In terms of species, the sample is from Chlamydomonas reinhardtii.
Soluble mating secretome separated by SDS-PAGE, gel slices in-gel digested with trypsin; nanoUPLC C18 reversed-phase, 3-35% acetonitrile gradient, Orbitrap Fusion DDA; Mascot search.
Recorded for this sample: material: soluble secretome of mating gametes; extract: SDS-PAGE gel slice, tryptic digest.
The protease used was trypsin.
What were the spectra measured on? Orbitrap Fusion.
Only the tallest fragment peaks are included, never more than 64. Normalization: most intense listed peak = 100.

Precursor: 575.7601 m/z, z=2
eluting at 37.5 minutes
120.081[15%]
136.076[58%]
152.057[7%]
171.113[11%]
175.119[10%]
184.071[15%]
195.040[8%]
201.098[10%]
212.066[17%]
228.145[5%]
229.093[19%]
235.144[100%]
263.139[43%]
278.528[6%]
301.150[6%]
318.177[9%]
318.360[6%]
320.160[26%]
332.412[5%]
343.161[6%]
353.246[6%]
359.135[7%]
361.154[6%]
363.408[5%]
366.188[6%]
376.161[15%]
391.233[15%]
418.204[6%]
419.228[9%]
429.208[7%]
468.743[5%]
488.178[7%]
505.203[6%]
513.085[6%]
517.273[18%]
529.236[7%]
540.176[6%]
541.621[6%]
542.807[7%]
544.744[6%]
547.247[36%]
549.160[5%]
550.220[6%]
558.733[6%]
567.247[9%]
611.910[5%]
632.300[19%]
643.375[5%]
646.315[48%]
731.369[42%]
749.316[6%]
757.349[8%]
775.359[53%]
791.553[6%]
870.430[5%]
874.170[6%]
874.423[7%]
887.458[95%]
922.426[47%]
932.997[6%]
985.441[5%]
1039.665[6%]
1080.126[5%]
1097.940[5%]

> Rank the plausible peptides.
NNFEVENER
Match probability: 99%

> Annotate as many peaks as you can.
  175.119 y1
  418.204 y3
  547.247 y4
  646.315 y5
  775.359 y6
  922.426 y7
  229.093 b2
  376.161 b3
  505.203 b4
  529.236 y4-18
  757.349 y6-18
  212.066 b2-17
  359.135 b3-17
  488.178 b4-17
  201.098 a2
  567.247 prec-17^2
  343.161 int(VEN)
  120.081 imm(F)
Probably co-isolated: YVGVVDAQNGK, charge 2, m/z 575.30; its peaks: b2 263.139, y3 318.177, b3 320.160, b4 419.228, y5 517.273, y6 632.300, y7 731.369, y9 887.458